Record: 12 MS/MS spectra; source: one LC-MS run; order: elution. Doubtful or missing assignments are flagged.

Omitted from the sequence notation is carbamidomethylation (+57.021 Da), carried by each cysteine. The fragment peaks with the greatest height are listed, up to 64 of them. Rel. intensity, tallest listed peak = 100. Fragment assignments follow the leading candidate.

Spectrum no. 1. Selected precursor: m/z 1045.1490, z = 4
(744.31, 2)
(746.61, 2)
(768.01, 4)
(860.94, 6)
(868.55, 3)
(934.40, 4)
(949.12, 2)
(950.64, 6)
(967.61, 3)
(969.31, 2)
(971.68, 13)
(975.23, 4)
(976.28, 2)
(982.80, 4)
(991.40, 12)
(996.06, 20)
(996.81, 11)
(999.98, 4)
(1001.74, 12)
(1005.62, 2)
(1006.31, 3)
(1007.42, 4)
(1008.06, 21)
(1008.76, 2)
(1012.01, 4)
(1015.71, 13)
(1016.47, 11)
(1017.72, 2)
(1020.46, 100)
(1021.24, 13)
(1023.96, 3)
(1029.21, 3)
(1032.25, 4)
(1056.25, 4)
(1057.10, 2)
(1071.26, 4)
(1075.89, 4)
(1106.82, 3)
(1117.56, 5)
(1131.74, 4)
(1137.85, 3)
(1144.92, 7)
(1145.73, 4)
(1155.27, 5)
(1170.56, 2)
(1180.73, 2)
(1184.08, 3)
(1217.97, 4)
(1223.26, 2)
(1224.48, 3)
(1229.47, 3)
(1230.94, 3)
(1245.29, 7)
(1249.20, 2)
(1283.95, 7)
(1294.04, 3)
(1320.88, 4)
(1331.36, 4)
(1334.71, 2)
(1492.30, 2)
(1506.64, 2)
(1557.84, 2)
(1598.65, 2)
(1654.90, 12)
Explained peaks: nothing assigned
Candidates: no confident match

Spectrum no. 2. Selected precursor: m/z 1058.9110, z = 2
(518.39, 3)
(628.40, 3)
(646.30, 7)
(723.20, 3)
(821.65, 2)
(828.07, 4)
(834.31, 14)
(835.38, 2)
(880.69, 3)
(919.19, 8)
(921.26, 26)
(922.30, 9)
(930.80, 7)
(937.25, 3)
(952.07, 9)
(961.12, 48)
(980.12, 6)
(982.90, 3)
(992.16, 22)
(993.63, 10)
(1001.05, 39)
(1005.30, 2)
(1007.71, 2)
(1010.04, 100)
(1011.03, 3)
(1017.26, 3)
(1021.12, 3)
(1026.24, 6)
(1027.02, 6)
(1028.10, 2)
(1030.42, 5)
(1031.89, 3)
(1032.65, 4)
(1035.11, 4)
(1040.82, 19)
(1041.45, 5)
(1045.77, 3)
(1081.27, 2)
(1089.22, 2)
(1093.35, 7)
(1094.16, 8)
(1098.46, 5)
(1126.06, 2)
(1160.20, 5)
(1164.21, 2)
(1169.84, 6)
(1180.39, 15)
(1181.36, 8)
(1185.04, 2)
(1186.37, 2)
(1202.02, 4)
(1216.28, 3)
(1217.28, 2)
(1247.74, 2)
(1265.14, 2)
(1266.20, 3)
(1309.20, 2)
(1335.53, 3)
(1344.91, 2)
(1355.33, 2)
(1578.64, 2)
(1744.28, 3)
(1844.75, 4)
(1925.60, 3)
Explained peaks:
y7	834.31
y7 isotope	835.38
b8-18	919.19
y8	921.26
y8 isotope	922.30
y17-98^2+	930.80
b8	937.25
y9	992.16
prec-98^2+	1010.04
y10	1093.35
b11-98	1098.46
y11	1180.39
y11 isotope	1181.36
b18-98	1844.75
b18-17	1925.60
Candidates:
- SATLS[Phospho]S[Phospho]TESTASGMQDEVR, probability 50%
- SATLS[Phospho]ST[Phospho]ESTASGMQDEVR, probability 10%
- SAT[Phospho]LSS[Phospho]TESTASGMQDEVR, probability 10%
- SAT[Phospho]LS[Phospho]STESTASGMQDEVR, probability 5%
- anything else, probability 25%
The site of the modification is ambiguous.

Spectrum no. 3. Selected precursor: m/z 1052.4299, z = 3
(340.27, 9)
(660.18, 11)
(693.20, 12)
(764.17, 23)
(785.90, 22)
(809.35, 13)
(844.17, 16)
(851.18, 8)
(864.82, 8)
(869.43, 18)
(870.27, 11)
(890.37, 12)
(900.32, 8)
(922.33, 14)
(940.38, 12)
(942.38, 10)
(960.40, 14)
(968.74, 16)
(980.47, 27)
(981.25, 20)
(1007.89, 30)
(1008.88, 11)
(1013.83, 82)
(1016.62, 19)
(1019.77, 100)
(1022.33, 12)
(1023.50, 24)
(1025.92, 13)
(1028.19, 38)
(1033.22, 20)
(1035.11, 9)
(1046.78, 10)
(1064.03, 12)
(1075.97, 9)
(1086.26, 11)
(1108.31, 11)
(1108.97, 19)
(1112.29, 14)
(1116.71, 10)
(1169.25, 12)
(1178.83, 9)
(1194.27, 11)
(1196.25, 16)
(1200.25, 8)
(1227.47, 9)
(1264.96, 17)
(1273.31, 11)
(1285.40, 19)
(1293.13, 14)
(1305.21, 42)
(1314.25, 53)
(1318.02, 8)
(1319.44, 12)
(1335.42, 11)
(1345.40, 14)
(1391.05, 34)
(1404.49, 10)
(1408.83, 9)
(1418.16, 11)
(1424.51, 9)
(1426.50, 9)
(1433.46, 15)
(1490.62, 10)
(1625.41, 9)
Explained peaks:
y12^2+	660.18
y6	693.20
y7	764.17
y15^2+	844.17
b9	869.43
b9 isotope	870.27
y16^2+	900.32
b10-18	922.33
b10	940.38
y9	980.47
y18-17^2+ or y18-18^2+	1013.83
prec-98^3+	1019.77
b11-18	1023.50
y20^2+	1108.31
b12	1112.29
b23^2+	1196.25
b13	1227.47
y25-98^2+	1264.96
y24^2+	1285.40
y25-18^2+	1305.21
y25^2+	1314.25
y12	1319.44
b27^2+	1391.05
b28^2+	1426.50
Candidates:
- ESLAQGPDAATADELS[Phospho]SLGS[Phospho]DSEANGFAER, probability 55%
- ESLAQGPDAATADELSS[Phospho]LGS[Phospho]DSEANGFAER, probability 15%
- ESLAQGPDAATADELS[Phospho]SLGSDS[Phospho]EANGFAER, probability 10%
- anything else, probability 20%
The site of the modification is ambiguous.

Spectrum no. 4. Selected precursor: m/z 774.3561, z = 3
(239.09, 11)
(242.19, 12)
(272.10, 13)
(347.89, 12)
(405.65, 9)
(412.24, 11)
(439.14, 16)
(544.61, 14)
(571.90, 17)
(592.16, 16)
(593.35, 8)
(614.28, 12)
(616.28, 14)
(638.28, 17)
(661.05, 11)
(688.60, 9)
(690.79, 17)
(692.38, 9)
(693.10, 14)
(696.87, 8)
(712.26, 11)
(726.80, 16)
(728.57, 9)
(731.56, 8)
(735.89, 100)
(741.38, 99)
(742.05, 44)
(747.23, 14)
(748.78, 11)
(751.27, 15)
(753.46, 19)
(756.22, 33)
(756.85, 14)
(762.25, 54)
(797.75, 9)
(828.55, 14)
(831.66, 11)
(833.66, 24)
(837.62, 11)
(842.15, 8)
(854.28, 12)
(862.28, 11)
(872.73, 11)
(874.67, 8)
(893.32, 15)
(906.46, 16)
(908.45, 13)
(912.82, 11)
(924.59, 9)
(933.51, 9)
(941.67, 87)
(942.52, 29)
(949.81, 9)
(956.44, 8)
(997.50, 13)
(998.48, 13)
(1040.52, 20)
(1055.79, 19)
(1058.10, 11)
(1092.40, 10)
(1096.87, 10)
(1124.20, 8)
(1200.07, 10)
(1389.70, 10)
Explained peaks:
b2	242.19
y2	272.10
y4-98	412.24
y3	439.14
b11^2+	571.90
b6	614.28
y5	638.28
y12^2+	690.79
prec-98^3+	741.38
y13^2+	747.23
y6	751.27
y14^2+	797.75
b8	828.55
b16-18^2+	833.66
b16^2+	842.15
y15^2+	854.28
b18-98^2+	893.32
b17^2+	906.46
y8-17	908.45
b9-17	924.59
b9	941.67
b9 isotope	942.52
y19^2+	1040.52
y20-98^2+ or b10	1055.79
y9	1092.40
Candidates:
- LQLDGSLTLNSSS[Phospho]SSLQAS[Phospho]PR, probability 45%
- LQLDGSLTLNSS[Phospho]SSSLQAS[Phospho]PR, probability 20%
- LQLDGSLTLNSSSS[Phospho]SLQAS[Phospho]PR, probability 15%
- LQLDGSLTLNS[Phospho]SSSSLQAS[Phospho]PR, probability 10%
The site of the modification is ambiguous.

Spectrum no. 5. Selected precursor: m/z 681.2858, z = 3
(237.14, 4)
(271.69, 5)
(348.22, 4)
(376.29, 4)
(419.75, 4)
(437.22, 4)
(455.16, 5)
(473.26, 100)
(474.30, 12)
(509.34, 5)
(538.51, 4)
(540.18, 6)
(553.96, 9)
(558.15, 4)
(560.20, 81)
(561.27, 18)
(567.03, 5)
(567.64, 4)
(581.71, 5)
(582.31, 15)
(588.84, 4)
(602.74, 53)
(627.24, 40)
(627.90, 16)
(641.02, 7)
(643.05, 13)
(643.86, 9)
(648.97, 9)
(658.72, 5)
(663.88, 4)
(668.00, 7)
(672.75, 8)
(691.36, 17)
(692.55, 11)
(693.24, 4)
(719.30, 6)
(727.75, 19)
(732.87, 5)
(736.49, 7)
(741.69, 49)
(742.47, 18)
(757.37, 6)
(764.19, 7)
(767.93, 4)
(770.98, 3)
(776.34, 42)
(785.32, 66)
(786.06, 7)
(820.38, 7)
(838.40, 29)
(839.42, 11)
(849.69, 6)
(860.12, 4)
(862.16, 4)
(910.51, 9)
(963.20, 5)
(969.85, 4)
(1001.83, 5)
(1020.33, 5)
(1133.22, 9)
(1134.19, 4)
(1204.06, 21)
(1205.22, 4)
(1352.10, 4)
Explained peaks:
y4^2+	237.14
y3	376.29
y7^2+	419.75
y4	473.26
y4 isotope	474.30
b11-98^2+	553.96
y5	560.20
y5 isotope	561.27
b11^2+	602.74
b12-98^2+	627.24
prec-98^3+	648.97
y6	691.36
b13-18^2+	732.87
b14-98^2+	736.49
b13^2+	741.69
b7-98	764.19
b14-18^2+	776.34
b14^2+	785.32
y7-18	820.38
y7	838.40
y7 isotope	839.42
b7	862.16
b8	963.20
b9	1020.33
b10	1133.22
b10 isotope	1134.19
Candidates:
- S[Phospho]QSQAS[Phospho]LTGLAFMSPSNR, probability 50%
- SQS[Phospho]QAS[Phospho]LTGLAFMSPSNR, probability 20%
- S[Phospho]QS[Phospho]QASLTGLAFMSPSNR, probability 15%
- S[Phospho]QSQASLT[Phospho]GLAFMSPSNR, probability 10%
The site of the modification is ambiguous.

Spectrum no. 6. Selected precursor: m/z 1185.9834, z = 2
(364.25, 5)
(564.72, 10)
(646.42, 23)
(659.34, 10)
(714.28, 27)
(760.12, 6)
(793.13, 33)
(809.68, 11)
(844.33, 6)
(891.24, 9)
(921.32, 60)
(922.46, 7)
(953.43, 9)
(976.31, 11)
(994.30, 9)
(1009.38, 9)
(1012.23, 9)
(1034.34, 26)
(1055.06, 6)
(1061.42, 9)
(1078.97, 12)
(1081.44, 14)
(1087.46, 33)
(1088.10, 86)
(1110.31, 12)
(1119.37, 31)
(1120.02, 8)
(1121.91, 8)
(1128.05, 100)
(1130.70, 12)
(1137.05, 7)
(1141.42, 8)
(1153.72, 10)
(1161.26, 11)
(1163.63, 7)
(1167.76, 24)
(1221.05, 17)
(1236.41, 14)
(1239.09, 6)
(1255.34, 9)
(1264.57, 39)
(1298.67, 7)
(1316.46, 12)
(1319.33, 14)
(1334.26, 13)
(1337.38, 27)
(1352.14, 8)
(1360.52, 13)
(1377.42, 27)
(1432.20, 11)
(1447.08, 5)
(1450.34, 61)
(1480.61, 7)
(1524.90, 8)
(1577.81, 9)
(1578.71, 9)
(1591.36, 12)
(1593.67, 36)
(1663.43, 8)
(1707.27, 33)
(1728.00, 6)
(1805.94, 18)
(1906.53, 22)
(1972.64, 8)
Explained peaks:
y6	646.42
b7-18	760.12
y7	793.13
y8	921.32
y8 isotope	922.46
b9	994.30
b10-98	1009.38
y9	1034.34
b11-98	1110.31
b20^2+	1119.37
y10	1163.63
b12-98	1239.09
y11	1264.57
b12-18	1319.33
b12	1337.38
y12-17	1360.52
y12	1377.42
b13-18	1432.20
b13	1450.34
b14-98	1480.61
y14	1593.67
y16	1805.94
y17	1972.64
Candidates:
- SGS[Phospho]SS[Phospho]PDSEITELKFPSISQD, probability 35%
- SGSS[Phospho]S[Phospho]PDSEITELKFPSISQD, probability 35%
- S[Phospho]GSSS[Phospho]PDSEITELKFPSISQD, probability 10%
- SGS[Phospho]S[Phospho]SPDSEITELKFPSISQD, probability 10%
The site of the modification is ambiguous.

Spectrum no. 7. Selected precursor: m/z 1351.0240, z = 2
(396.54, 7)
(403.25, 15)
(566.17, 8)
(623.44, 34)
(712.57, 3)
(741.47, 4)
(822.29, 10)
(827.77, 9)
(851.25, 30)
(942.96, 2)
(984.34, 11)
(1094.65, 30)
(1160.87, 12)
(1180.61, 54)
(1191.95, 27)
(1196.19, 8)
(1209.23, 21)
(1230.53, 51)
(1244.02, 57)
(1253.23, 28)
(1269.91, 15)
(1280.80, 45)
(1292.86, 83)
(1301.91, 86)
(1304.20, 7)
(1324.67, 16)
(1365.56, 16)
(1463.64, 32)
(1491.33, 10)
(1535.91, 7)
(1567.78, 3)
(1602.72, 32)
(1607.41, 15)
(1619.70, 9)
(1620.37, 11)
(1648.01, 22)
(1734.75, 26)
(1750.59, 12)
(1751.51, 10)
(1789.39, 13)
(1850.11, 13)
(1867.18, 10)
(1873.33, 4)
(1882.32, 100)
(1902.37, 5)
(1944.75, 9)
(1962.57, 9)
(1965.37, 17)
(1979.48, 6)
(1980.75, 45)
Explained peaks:
y3	403.25
y4	566.17
y5	623.44
b9	712.57
y7	851.25
y15-18^2+	942.96
y9	1094.65
y10	1209.23
y22^2+	1230.53
prec-98^2+	1301.91
y11	1324.67
b16	1607.41
y13	1620.37
y15	1902.37
b19	1965.37
b20-98	1980.75
Candidates:
- GLAVAGGGESS[Phospho]DS[Phospho]EDDGWDIGYLDR, probability 45%
- GLAVAGGGES[Phospho]SDS[Phospho]EDDGWDIGYLDR, probability 40%
- GLAVAGGGES[Phospho]S[Phospho]DSEDDGWDIGYLDR, probability 10%
The site of the modification is ambiguous.

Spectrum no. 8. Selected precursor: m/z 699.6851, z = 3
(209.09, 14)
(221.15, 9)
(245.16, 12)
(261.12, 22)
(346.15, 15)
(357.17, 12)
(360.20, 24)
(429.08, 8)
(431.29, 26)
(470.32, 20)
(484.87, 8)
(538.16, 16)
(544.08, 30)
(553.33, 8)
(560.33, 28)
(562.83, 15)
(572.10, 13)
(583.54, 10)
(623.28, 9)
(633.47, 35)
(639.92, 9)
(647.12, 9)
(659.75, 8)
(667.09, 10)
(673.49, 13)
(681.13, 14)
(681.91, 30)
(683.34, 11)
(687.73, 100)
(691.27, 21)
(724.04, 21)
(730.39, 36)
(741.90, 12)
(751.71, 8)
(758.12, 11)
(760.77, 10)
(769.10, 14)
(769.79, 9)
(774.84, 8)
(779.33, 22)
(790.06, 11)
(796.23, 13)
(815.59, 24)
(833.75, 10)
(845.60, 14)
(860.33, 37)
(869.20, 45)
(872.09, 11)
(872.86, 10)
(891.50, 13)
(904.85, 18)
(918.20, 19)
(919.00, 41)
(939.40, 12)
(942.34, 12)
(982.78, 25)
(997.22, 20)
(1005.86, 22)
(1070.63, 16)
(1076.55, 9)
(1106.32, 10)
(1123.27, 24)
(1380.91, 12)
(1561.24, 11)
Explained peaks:
y2	261.12
y3	360.20
y4	431.29
y10^2+	538.16
b9-18^2+	553.33
y5	560.33
b5	633.47
y6	673.49
y13-18^2+	724.04
y7	730.39
b6-17	779.33
y14^2+	790.06
b6	796.23
b14^2+	833.75
y15-18^2+	845.60
b15-18^2+	860.33
b15^2+	869.20
b7-18	891.50
b16^2+	919.00
Candidates:
- EFLENYLLTDEGLEAVNK, probability 99%

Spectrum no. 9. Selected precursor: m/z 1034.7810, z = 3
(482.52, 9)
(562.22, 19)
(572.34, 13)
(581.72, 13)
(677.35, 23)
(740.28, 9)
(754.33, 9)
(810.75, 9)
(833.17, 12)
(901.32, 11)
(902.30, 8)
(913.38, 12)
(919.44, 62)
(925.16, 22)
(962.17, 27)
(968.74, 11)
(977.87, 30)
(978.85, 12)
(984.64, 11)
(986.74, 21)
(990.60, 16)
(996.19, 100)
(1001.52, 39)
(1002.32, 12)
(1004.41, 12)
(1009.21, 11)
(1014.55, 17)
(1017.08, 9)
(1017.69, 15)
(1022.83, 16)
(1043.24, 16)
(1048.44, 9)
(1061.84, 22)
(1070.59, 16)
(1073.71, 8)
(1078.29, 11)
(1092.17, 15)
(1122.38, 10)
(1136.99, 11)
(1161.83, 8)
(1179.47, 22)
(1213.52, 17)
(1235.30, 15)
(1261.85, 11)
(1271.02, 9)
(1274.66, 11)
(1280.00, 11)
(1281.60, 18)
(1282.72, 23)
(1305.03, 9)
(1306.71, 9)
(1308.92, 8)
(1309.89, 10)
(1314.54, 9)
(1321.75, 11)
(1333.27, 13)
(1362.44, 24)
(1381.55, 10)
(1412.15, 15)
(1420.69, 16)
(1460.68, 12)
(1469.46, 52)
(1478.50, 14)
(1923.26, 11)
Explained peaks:
y5	562.22
y6	677.35
b13^2+	740.28
y8-18	901.32
b17-98^2+	913.38
y8	919.44
b9-98	925.16
b17^2+	962.17
b18-98^2+	986.74
b19-98^2+	1043.24
y10	1179.47
b21^2+	1213.52
b22^2+	1271.02
b23^2+	1314.54
b24-18^2+	1362.44
b13-98	1381.55
b26-18^2+	1469.46
b26^2+	1478.50
Candidates:
- TGSS[Phospho]ICGS[Phospho]LNTLQDSLEFINQDSNTLK, probability 10%
- TGS[Phospho]S[Phospho]ICGSLNTLQDSLEFINQDSNTLK, probability 10%
- TGS[Phospho]SICGS[Phospho]LNTLQDSLEFINQDSNTLK, probability 10%
- TGSS[Phospho]ICGSLNT[Phospho]LQDSLEFINQDSNTLK, probability 10%
- anything else, probability 60%
The site of the modification is ambiguous.

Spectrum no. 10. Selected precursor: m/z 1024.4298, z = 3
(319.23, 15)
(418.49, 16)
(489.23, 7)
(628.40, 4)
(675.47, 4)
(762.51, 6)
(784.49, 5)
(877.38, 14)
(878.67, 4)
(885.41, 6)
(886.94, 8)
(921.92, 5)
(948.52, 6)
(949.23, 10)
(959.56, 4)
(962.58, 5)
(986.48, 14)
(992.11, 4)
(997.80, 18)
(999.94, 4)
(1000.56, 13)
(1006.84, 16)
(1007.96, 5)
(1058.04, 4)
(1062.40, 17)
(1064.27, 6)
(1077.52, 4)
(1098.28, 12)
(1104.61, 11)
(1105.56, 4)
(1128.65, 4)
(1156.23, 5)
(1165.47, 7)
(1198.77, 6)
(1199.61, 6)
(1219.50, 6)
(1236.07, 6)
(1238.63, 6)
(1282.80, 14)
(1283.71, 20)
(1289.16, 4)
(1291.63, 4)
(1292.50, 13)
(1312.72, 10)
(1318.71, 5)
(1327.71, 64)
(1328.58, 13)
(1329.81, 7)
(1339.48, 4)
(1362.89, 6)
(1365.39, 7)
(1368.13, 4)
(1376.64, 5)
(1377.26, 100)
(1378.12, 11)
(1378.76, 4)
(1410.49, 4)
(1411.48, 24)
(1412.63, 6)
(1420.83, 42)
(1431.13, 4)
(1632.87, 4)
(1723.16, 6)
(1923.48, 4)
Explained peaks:
y3	319.23
y4	418.49
y5	489.23
y6	675.47
y7	762.51
y8	877.38
y9	948.52
b19-98^2+	949.23
b18^2+	962.58
b19^2+	997.80
b20^2+	1062.40
b9	1064.27
y10	1077.52
b21^2+	1098.28
b10	1165.47
y12	1219.50
b24^2+	1292.50
b25-18^2+	1318.71
b25^2+	1327.71
b12	1365.39
b26-18^2+	1368.13
b26^2+	1377.26
b27-18^2+	1411.48
b27^2+	1420.83
Candidates:
- LDS[Phospho]PPPS[Phospho]PITEASEAAEAAEADSWAVSGR, probability 75%
- LDSPPPS[Phospho]PIT[Phospho]EASEAAEAAEADSWAVSGR, probability 5%
- anything else, probability 20%
The site of the modification is ambiguous.

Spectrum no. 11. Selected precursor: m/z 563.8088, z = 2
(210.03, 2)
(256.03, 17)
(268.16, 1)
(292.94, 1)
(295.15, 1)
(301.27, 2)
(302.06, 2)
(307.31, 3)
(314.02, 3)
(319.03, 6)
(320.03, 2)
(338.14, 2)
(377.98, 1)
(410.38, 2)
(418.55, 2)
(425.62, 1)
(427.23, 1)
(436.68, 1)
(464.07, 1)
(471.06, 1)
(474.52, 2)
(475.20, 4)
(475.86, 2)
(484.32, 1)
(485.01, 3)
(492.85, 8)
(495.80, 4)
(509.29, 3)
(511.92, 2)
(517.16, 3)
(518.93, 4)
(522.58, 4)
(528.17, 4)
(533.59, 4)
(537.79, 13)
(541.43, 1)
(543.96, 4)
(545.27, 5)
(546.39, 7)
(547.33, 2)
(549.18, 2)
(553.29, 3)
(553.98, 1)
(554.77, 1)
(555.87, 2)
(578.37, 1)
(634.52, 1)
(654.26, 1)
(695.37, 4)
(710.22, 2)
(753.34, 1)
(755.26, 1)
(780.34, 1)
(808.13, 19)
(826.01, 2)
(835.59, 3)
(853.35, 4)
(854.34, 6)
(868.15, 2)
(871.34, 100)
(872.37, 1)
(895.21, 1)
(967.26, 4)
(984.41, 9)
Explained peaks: nothing assigned
Candidates: unassigned

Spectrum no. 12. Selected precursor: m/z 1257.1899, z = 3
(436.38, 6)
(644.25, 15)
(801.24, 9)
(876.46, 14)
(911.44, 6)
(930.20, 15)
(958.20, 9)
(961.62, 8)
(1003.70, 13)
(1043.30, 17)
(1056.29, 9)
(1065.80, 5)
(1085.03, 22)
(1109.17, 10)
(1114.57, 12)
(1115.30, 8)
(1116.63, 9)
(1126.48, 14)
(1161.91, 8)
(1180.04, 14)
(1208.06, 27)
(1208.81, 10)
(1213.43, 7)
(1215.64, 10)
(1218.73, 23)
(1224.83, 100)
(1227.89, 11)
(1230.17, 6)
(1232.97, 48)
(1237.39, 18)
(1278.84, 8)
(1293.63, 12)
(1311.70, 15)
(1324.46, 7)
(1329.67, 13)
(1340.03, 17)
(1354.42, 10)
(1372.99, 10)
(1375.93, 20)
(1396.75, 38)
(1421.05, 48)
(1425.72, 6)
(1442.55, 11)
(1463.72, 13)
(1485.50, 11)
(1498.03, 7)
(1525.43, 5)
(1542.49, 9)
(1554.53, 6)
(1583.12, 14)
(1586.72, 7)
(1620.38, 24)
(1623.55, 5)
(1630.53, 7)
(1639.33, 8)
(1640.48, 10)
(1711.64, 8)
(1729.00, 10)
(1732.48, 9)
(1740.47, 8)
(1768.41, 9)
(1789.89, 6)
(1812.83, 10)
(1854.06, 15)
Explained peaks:
y6	644.25
b9-18	911.44
b19-18^2+	1056.29
y19^2+	1114.57
y10-18	1126.48
y11-98	1213.43
y21^2+	1215.64
prec-98^3+	1224.83
b22^2+	1230.17
y11-18	1293.63
y11	1311.70
y23^2+	1372.99
y24^2+	1421.05
b25^2+	1442.55
y25^2+	1485.50
b26-18^2+	1498.03
b14	1542.49
b27-18^2+	1554.53
b28^2+	1620.38
y14-17	1623.55
b15 or b29-18^2+	1639.33
y14	1640.48
y30^2+	1729.00
b16	1768.41
Candidates:
- ALENGEADEPS[Phospho]FSDPEDFVDDVS[Phospho]EEELLGDVLK, probability 70%
- ALENGEADEPSFS[Phospho]DPEDFVDDVS[Phospho]EEELLGDVLK, probability 20%
The site of the modification is ambiguous.

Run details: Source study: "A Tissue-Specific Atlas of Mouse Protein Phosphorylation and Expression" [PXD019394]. Taxon: Mus musculus. Conditions of this sample: run type: fraction series; material: testis; extract: phosphopeptides, SCX-IMAC enrichment; fraction: 1. Digest: trypsin. Fragment spectra were generated by CID and measured on LTQ Orbitrap. Fragment masses are of low resolution, good to about 0.5 m/z.